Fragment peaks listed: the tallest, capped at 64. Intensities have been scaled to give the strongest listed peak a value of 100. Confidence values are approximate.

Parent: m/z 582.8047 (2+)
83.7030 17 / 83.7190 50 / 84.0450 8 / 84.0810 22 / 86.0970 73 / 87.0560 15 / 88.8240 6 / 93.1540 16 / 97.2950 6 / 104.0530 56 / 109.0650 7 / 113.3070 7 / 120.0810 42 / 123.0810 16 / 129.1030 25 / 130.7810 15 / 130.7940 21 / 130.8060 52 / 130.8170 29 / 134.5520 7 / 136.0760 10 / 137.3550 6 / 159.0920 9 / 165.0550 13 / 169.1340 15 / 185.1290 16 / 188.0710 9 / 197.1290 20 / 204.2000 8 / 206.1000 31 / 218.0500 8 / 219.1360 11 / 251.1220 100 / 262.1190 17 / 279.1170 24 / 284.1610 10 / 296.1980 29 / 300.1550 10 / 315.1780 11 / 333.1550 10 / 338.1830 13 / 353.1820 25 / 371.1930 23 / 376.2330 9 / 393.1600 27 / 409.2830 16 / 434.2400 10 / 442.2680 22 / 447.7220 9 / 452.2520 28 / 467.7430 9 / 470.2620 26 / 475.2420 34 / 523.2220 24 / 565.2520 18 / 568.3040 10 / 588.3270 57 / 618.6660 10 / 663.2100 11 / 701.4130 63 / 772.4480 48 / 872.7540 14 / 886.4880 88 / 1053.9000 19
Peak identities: y2 at 338.1830; y3 at 475.2420; y4 at 588.3270; y5 at 701.4130; y6 at 772.4480; y7 at 886.4880; b2 at 279.1170; b3 at 393.1600; a2 at 251.1220; AL internal at 185.1290; FN internal at 262.1190; FNA internal at 333.1550; L/I immonium at 86.0970; N immonium at 87.0560; M immonium at 104.0530; F immonium at 120.0810; Y immonium at 136.0760
Ranked matches:
1) MFNALIHRY (0.99)
Chemical formula: C54H81N15O12S; Calculated mass: 1163.5910 Da; Backbone bonds with an ion: 6 of 8; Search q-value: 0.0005

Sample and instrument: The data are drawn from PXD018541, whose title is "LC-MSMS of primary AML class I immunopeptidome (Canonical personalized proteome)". Source species: Homo sapiens. Conditions of this sample: material: leukemic blasts; clinical group: acute myeloid leukemia; extract: MHC class I peptides. Peptides analyzed as is, no protease digest. Recorded on Q Exactive HF.